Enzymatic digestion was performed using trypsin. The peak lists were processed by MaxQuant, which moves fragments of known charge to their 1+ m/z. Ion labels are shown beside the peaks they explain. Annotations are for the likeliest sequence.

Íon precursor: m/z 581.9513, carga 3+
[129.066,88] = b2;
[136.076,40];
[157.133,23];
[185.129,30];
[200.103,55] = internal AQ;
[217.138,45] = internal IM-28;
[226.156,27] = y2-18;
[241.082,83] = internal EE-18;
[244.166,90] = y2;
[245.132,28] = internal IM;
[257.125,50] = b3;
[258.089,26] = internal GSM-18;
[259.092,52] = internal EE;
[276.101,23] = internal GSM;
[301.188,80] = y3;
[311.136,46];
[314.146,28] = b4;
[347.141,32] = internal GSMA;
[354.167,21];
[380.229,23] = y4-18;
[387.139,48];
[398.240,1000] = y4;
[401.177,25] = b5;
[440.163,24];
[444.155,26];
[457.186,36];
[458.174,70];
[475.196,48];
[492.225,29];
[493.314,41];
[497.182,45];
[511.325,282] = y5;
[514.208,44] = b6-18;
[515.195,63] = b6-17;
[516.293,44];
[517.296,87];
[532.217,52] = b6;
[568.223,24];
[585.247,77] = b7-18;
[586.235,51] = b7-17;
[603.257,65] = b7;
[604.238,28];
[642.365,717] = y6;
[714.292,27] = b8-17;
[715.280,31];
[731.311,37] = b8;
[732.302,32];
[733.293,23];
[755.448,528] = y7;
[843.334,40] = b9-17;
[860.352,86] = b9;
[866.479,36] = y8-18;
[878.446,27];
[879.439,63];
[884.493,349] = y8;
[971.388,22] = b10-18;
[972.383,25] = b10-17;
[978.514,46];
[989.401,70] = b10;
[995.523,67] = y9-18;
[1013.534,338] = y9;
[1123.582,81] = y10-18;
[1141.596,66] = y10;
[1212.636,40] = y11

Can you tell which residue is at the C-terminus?
Residue: lysine (K).

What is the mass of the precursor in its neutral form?
Neutral mass: 1742.832 Da; formula: (m/z − 1.00728) × 3.

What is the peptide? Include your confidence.
1. GAQGSMAQEEIMLPGPK (confidence 0.99)

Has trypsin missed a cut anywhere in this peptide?
Zero.

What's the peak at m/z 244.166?
m/z 244.166 corresponds to y2, i.e. the last 2 residues (PK), charge 1+.

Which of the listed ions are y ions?
y2, y3, y4, y5, y6, y7, y8, y9, y10 and y11.

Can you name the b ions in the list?
b2, b3, b4, b5, b6, b7, b8, b9 and b10.